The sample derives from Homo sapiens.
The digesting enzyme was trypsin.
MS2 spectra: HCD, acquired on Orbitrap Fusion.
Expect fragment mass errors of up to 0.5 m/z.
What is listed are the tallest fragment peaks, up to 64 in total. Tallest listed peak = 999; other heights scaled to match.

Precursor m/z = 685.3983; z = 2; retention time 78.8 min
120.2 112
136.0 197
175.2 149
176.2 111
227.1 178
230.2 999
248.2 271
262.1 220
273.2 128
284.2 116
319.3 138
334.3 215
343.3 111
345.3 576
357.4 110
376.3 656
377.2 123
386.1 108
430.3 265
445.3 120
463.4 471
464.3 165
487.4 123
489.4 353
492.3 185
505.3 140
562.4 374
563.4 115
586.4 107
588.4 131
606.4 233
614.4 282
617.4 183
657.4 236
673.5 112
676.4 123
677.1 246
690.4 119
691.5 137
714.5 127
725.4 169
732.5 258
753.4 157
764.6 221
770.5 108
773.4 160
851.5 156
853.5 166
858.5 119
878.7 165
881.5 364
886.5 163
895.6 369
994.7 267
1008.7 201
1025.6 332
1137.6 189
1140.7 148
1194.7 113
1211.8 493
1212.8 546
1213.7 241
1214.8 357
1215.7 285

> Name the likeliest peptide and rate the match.
(+229.16)-DFNFQLK(+229.16) (0.99)

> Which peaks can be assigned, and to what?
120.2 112 Imm-F
136.0 197 n/a
175.2 149 n/a
176.2 111 n/a
227.1 178 n/a
230.2 999 n/a
248.2 271 n/a
262.1 220 n/a
273.2 128 n/a
284.2 116 n/a
319.3 138 n/a
334.3 215 n/a
343.3 111 n/a
345.3 576 b1
357.4 110 n/a
376.3 656 y1
377.2 123 y1 iso1
386.1 108 n/a
430.3 265 n/a
445.3 120 n/a
463.4 471 n/a
464.3 165 n/a
487.4 123 n/a
489.4 353 y2
492.3 185 b2
505.3 140 n/a
562.4 374 n/a
563.4 115 n/a
586.4 107 n/a
588.4 131 b3-H2O
606.4 233 b3
614.4 282 n/a
617.4 183 y3
657.4 236 n/a
673.5 112 n/a
676.4 123 precursor-H2O 2+
677.1 246 n/a
690.4 119 n/a
691.5 137 n/a
714.5 127 n/a
725.4 169 a4
732.5 258 n/a
753.4 157 b4
764.6 221 y4
770.5 108 n/a
773.4 160 n/a
851.5 156 n/a
853.5 166 a5
858.5 119 n/a
878.7 165 y5
881.5 364 b5
886.5 163 n/a
895.6 369 n/a
994.7 267 b6
1008.7 201 y6-NH3
1025.6 332 y6
1137.6 189 n/a
1140.7 148 n/a
1194.7 113 n/a
1211.8 493 n/a
1212.8 546 n/a
1213.7 241 n/a
1214.8 357 n/a
1215.7 285 n/a